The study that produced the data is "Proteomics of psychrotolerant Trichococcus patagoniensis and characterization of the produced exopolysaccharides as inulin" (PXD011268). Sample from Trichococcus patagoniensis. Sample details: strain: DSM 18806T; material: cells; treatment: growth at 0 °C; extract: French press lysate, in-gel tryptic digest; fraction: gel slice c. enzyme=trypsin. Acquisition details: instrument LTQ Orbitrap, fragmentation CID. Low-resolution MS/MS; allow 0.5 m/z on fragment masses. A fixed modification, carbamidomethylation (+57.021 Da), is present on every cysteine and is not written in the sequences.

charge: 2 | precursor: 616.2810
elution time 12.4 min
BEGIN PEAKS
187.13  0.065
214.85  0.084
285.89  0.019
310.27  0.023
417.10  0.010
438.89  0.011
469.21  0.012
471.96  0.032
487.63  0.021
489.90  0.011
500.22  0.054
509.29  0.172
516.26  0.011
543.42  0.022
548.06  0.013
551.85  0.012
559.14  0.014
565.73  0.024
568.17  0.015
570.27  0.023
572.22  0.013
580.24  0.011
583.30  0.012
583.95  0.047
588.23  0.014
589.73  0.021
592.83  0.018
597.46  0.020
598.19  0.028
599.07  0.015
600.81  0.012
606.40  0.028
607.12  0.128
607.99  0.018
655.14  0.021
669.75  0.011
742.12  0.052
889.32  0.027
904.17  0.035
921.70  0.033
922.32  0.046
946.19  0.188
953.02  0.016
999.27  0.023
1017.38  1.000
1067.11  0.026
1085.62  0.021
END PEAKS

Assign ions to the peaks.
310.27: y2+ | 655.14: y5+ | 742.12: y6+ | 889.32: y7+ | 946.19: y8+ | 1017.38: y9+ | 509.29: y9++ | 565.73: y10++ | 214.85: b2+ | 922.32: b9+ | 1085.62: b10+ | 999.27: y9-H2O+ | 500.22: y9-H2O++ | 904.17: b9-H2O+ | 187.13: a2+ | 607.12: parent-H2O++

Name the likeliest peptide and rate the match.
TIAGM[+15.9949]SSEEYK (99%)

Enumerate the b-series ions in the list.
b2, b9 and b10.

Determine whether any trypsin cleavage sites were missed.
Zero missed sites.

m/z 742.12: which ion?
What appears at m/z 742.12 is y6+, namely the last 6 residues (SSEEYK), charge 1+.

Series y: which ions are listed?
y2, y5, y6, y7, y8, y9 and y10.